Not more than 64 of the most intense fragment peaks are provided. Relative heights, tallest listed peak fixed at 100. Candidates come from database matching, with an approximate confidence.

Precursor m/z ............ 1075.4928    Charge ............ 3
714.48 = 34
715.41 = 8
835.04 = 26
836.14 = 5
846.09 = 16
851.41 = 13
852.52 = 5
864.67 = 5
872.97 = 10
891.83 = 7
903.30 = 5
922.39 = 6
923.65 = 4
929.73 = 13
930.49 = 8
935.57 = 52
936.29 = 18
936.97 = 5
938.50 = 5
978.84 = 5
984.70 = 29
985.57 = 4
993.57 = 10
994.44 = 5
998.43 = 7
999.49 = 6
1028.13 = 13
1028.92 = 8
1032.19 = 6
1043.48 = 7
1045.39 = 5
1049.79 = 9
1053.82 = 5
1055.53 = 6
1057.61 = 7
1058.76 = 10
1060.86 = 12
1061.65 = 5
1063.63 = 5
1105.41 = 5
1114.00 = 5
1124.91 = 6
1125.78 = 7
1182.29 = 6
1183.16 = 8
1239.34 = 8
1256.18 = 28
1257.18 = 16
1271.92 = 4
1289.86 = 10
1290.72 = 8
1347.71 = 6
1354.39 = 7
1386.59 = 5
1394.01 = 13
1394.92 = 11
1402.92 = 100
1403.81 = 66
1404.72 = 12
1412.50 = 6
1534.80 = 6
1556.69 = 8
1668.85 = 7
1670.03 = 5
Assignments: 714.48 [y6], 851.41 [y7], 922.39 [y8], 993.57 [y9], 1668.85 [y15], 835.04 [y15^2+], 1049.79 [y19^2+], 1114.00 [y20^2+], 1239.34 [y22^2+], 1289.86 [y23^2+], 1354.39 [y24^2+], 1402.92 [y25^2+], 935.57 [y25^3+], 984.70 [y26^3+], 998.43 [b9], 1556.69 [b14], 1256.18 [b23^2+], 715.41 [y6 M+1], 852.52 [y7 M+1], 994.44 [y9 M+1], 1670.03 [y15 M+1]
Ranking:
- AAMFPETLDEGMQIPSTQFDAAHPTNVQR and a sodium ion in place of a proton (+21.982 Da), position not fixed by the fragments (90%)
From protein: Catenin beta-1 (CTNNB1, P35222); Location: 96-124; Taxon: Homo sapiens; Observed mass: 3223.457 Da

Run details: The sample derives from Homo sapiens. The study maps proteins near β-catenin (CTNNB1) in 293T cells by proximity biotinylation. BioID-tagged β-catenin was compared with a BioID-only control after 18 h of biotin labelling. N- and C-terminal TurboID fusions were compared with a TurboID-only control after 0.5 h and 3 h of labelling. Protease for the digest: trypsin. The fragmentation method was CID, and the measurements were made on LTQ Orbitrap Velos. Fragment m/z values are accurate only to about 0.5.